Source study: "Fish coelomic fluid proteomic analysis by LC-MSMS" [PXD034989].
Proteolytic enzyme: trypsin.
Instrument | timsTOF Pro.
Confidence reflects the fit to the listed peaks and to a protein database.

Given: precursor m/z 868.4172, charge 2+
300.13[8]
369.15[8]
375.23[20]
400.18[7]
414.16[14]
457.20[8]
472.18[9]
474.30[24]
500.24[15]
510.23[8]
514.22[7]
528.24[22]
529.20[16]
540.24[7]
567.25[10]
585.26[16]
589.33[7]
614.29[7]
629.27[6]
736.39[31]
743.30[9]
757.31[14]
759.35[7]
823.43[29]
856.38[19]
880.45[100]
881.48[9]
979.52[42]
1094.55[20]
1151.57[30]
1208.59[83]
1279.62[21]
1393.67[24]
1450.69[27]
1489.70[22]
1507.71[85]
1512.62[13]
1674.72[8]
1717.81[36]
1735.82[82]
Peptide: DIGGGGAGGDVGSFDVTVR [0.99]
Modified residues: none
Formula: C72H114N22O28
Explained intensity: 82%
Bonds covered: 15 of 18
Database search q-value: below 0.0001
Observed mass: 1734.820 Da
Order not shown by the fragments: D1-I2, T17-R19
Labelled peaks: 375.23 y3 | 400.18 b5 | 457.20 b6 | 474.30 y4 | 500.24 a7 | 510.23 b7-H2O | 528.24 b7 | 567.25 b8-H2O | 585.26 b8 | 589.33 y5 | 736.39 y6 | 757.31 b10 | 823.43 y7 | 856.38 b11 | 880.45 y8 | 979.52 y9 | 1094.55 y10 | 1151.57 y11 | 1208.59 y12 | 1279.62 y13 | 1393.67 y15 | 1450.69 y16 | 1489.70 y17-H2O | 1507.71 y17 | 1735.82 parent